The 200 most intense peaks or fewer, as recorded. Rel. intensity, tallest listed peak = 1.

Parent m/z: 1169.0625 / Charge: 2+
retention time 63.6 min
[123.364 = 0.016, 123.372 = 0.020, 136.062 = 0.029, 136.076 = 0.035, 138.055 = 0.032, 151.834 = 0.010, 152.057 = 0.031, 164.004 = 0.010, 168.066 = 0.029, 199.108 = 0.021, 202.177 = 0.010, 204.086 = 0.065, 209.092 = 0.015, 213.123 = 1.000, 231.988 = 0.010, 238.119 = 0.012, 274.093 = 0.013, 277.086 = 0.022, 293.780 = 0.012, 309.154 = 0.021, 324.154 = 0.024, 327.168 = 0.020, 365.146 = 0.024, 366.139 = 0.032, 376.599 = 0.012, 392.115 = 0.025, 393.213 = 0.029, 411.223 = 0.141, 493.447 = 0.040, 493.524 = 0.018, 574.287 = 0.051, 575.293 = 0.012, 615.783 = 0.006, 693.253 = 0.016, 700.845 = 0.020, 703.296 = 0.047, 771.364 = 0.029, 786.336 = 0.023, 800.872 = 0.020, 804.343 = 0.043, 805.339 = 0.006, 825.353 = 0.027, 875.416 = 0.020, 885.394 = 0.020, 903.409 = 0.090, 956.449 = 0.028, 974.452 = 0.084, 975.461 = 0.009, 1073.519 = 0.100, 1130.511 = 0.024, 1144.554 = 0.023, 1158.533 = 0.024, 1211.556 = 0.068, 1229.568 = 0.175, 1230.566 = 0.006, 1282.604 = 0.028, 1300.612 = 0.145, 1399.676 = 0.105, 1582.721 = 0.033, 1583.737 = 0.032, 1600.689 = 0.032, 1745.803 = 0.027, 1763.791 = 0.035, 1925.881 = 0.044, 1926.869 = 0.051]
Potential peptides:
- APSAPPSYEETVAVNSYYPTPP (confidence 90%)
Molecular formula: C107H153N23O36
Error: +10.9 ppm
Share of listed intensity explained: 65%
Cleavages seen: 9 of 21
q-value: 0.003
Residues the ladder does not order: A1-A4, P5-Y8, E9-T11, N15-Y17, P19-T20
Assigned peaks: 136.076: imm(Y) | 199.108: PT internal | 213.123: y2 | 238.119: b3-H2O | 309.154: b4-H2O | 327.168: b4 | 365.146: NSY internal | 393.213: y4-H2O | 411.223: y4 | 574.287: y5 | 575.293: y5 13C | 703.296: PPSYEE internal | 771.364: b8 | 1130.511: b11 | 1211.556: b12-H2O | 1229.568: b12 | 1230.566: b12 13C | 1282.604: b13-H2O | 1300.612: b13 | 1399.676: b14 | 1582.721: b16-H2O | 1583.737: b16-H2O 13C | 1745.803: b17-H2O | 1763.791: b17

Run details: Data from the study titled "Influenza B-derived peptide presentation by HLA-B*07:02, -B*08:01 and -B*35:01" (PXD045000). Sample source (organism): Homo sapiens. Protease treatment was omitted before the peptides were measured. The peptides were measured on Q Exactive.